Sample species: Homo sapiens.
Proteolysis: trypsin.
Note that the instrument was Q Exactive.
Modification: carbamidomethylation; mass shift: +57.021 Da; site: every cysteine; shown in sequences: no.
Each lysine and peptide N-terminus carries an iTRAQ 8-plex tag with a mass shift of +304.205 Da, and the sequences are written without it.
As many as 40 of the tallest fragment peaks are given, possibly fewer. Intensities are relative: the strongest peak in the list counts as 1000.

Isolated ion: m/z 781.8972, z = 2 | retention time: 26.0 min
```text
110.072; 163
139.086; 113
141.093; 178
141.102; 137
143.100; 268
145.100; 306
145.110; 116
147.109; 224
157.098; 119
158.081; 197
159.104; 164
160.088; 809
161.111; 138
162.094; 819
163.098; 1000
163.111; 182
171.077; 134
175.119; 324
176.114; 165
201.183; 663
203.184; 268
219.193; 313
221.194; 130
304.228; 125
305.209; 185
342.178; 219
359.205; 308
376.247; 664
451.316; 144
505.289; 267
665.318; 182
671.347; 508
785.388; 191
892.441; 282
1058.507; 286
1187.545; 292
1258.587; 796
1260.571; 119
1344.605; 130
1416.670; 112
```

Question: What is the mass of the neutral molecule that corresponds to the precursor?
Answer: Evaluating 2 × (m/z − 1.00728) gives 1561.780 Da.

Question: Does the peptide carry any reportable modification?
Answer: No, nothing to report.

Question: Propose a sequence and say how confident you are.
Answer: AECLNPSQPSR, probability 99%

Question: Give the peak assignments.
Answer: 175.12 -> y1+ +R; 359.21 -> y3+ +PS; 671.35 -> y6+ +PSQ; 785.39 -> y7+ +N; 1058.51 -> y9+ +CL; 1187.55 -> y10+ +E; 376.25 -> b1+ +A; 505.29 -> b2+ +E; 665.32 -> b3+ +C; 892.44 -> b5+ +LN; 342.18 -> y3-NH3+; 305.21 -> cleaved tag

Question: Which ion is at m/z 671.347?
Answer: The signal at m/z 671.347 corresponds to y6+, namely the last 6 residues (PSQPSR), charge 1+.

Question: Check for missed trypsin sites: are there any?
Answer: It has none.

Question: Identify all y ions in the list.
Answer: y1, y3, y6, y7, y9 and y10.